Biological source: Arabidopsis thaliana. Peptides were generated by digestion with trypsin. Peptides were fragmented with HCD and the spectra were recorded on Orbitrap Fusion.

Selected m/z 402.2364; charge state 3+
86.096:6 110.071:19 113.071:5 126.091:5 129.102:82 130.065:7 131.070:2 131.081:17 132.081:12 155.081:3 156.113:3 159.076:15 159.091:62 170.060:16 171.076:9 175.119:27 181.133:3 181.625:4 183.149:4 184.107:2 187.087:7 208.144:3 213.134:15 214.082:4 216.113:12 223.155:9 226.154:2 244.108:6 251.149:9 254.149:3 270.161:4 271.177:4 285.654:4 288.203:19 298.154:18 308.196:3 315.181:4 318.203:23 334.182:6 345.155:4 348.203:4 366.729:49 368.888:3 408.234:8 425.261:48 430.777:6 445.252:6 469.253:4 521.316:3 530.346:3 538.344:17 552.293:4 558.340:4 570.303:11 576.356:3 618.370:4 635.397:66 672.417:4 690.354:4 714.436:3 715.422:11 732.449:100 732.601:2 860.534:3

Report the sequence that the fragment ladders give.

Precursor m/z 402.2364 at 3+ works out to 1203.687 Da neutral mass.

Take water plus a proton (19.018) as the start and read the y series from the C-terminus:
y1 175.119: +156.101 = R
y2 288.203: +113.084 = L/I
y3 425.261: +137.058 = H
y4 538.344: +113.083 = L/I
y5 635.397: +97.053 = P
y6 732.449: +97.052 = P
The whole peptide (MH+) lies 472.25 above the last y ion, matching unidentified residues

From the N-terminus, the b series, with one proton (1.007) as its origin:
b2 159.076: +158.069 = perhaps A + S, or G + T (order unknown)
b3 345.155: +186.079 = W
b5 570.303: +225.148 = perhaps K + P (order unknown)

Joining the ladders at b 345.155 and y 732.449: 128.10 = K

From these steps alone: [158.069]WKPPLHLR. Any L could be I.

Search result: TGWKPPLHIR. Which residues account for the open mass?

TG weighs 158.069, for the gap of 158.069.
The whole peptide comes to 1203.688 Da, against 1203.687 measured.

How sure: confident
What each peak is: 86.096 [immonium L/I]; 110.071 [immonium H]; 131.081 [a2]; 159.076 [b2]; 159.091 [immonium W]; 175.119 [y1]; 213.134 [y3^2+]; 216.113 [internal-GW-CO]; 223.155 [internal-LH-CO]; 226.154 [internal-KP]; 244.108 [internal-GW]; 251.149 [internal-LH]; 271.177 [y2-NH3]; 285.654 [b5^2+]; 288.203 [y2]; 308.196 [internal-PPL]; 315.181 [internal-WK]; 318.203 [y5^2+]; 334.182 [b6^2+]; 345.155 [b3]; 348.203 [internal-PLH]; 366.729 [y6^2+]; 408.234 [y3-NH3]; 425.261 [y3]; 430.777 [y7^2+]; 445.252 [internal-PPLH]; 469.253 [internal-GWKP]; 521.316 [y4-NH3]; 538.344 [y4]; 552.293 [b5-H2O]; 558.340 [internal-PPLHI]; 570.303 [b5]; 618.370 [y5-NH3]; 635.397 [y5]; 715.422 [y6-NH3]; 732.449 [y6]